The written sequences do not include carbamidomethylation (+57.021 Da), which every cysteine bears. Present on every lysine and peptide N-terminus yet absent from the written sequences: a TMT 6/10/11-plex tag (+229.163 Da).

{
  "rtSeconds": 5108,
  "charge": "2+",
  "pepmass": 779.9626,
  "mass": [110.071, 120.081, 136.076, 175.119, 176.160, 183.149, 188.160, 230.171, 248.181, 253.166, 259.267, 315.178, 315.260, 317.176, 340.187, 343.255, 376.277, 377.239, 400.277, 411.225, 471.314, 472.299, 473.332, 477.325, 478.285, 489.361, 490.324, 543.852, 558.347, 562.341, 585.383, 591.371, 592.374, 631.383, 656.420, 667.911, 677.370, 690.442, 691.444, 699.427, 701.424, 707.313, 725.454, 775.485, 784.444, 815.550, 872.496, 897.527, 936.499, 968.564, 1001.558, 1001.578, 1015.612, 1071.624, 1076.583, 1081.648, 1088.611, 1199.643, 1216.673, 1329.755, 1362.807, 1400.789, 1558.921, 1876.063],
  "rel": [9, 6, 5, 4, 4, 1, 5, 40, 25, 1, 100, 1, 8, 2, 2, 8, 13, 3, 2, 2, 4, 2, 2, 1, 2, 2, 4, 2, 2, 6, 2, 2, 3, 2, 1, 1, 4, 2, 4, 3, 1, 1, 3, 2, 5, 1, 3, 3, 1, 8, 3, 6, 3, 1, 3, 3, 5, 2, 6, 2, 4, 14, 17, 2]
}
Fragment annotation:
* 175.119 = y1 +R
* 775.485 = y7
* 1001.578 = y9 +PE
* 1088.611 = y10 +S
* 1216.673 = y11 +Q
* 343.255 = b1 +I
* 471.314 = b2 +Q
* 558.347 = b3 +S
* 784.444 = b5 +PE
* 897.527 = b6 +L
* 968.564 = b7 +A
* 1081.648 = b8 +I
* 1199.643 = y11-NH3
* 315.260 = a1
* 1558.921 = prec
* 120.081 = Imm-F
* 230.171 = intact tag
Top candidate: IQSPELAIVFGR, 0.99
PTMs: only the fixed ones
Theoretical neutral mass: 1557.9082 Da
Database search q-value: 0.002
Source protein: DEAD-box ATP-dependent RNA helicase CshA (cshA, P96614)
Location: 238-249
Neutral mass: 1557.911 Da
Specificity: one end was not made by the enzyme
Order not fixed by the main ion series: P4-E5, V9-G11

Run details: Sample species: Bacillus subtilis PY79. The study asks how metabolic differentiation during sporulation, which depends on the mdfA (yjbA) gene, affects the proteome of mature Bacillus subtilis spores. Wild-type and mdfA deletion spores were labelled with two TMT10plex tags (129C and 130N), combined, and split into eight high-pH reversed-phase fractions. Proteins were proteolysed with trypsin. Source instrument: Orbitrap Fusion.